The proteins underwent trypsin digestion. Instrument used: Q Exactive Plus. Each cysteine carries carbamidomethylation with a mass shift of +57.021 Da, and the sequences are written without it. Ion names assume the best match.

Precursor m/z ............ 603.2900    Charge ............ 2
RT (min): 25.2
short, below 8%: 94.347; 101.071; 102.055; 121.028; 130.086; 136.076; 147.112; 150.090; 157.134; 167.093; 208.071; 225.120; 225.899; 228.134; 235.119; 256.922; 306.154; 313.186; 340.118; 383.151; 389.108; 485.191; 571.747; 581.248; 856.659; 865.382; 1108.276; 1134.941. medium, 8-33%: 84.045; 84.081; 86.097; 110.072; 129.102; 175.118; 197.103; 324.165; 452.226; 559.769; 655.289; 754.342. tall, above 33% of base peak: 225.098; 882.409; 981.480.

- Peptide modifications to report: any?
  Modifications to report: none.

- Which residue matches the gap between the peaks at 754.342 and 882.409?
  It works out to 128.067, which fits glutamine (Q) (residue mass 128.059).

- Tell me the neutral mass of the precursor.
  First m/z − 1.00728, then × 2: 1204.565 Da.

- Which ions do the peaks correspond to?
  {"225.098": "b2", "981.480": "y8", "882.409": "y7", "324.165": "b3", "175.118": "y1", "655.289": "y5", "754.342": "y6", "110.072": "immonium H", "559.769": "y9²⁺", "452.226": "b4", "84.045": "immonium Q-NH3", "197.103": "a2", "865.382": "y7-NH3", "101.071": "immonium Q", "136.076": "immonium Y", "228.134": "int. VQ", "306.154": "b3-H2O"}

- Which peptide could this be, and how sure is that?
  * SHVQVAYMDR (confidence 99%)

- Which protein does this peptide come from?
  cAMP-dependent protein kinase regulatory subunit (TGGT1_242070, A0A125YLM5), residues 339 to 348.